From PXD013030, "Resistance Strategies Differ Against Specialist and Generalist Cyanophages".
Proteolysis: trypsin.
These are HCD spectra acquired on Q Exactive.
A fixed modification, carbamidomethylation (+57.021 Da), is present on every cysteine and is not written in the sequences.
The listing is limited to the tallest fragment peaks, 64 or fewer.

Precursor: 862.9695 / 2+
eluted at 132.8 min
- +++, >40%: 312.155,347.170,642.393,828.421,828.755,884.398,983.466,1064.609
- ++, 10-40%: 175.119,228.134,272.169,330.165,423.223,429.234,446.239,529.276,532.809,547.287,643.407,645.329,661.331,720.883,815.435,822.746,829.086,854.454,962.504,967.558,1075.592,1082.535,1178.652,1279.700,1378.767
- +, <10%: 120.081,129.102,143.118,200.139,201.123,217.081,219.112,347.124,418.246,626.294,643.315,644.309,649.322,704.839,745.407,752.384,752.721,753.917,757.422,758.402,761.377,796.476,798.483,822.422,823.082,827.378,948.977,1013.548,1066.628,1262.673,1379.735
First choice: FAQVTNPPIDPLREK, very high, 99%
Formula: C78H125N21O23 | Mass error: -0.7 ppm | Intensity explained: 42% | Precursor neutral mass: 1723.924 Da | Residues the ladder does not order: F1-A2, P8-I9, P11-K15
Interpreted peaks: F immonium at 120.081, y1-H2O at 129.102, b2 at 219.112, b3 at 347.170, a4 at 418.246, internal PPID at 423.223, b4 at 446.239, b5-H2O at 529.276, y9²⁺ at 532.809, b5 at 547.287, y5 at 642.393, b6-H2O at 643.315, b6-NH3 at 644.309, b6 at 661.331, y13-NH3²⁺ at 745.407, y13²⁺ at 753.917, y6 at 757.422, precursor-NH3²⁺ at 854.454, y8 at 967.558, y9 at 1064.609, y10 at 1178.652, y11-NH3 at 1262.673, y11 at 1279.700, y12 at 1378.767